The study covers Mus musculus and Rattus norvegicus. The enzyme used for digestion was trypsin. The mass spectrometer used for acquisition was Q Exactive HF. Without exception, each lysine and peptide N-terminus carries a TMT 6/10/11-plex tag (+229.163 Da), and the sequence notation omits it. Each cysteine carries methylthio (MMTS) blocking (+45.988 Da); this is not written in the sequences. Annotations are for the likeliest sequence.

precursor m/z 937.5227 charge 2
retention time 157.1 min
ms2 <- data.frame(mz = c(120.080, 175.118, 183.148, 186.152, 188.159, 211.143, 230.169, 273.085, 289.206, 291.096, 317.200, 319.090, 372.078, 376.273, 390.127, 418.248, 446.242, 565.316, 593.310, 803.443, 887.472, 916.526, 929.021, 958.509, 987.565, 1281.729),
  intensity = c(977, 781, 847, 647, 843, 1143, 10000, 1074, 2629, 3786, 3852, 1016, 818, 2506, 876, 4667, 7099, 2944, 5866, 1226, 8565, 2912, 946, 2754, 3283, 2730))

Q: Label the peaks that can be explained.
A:
y1 +K: 376.273
y8: 887.472
y9 +A: 958.509
y12 +PIL: 1281.729
b1 +S: 317.200
b2 +E: 446.242
b3 +F: 593.310
b5 +PI: 803.443
b6 +L: 916.526
b7 +A: 987.565
a1: 289.206
a2: 418.248
a3: 565.316
internal PI-CO: 183.148
internal PI: 211.143
imm(F): 120.080
intact tag: 230.169

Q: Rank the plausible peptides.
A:
* SEFPILAPGGGGGEK, probability 99%

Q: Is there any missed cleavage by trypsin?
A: None were missed.

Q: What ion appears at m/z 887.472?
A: The signal at m/z 887.472 corresponds to y8, namely the last 8 residues (PGGGGGEK), charge 1+.

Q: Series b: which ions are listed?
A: b1, b2, b3, b5, b6 and b7.

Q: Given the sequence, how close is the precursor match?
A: The calculated value is m/z 937.5248, and the resulting error is -2.3 ppm.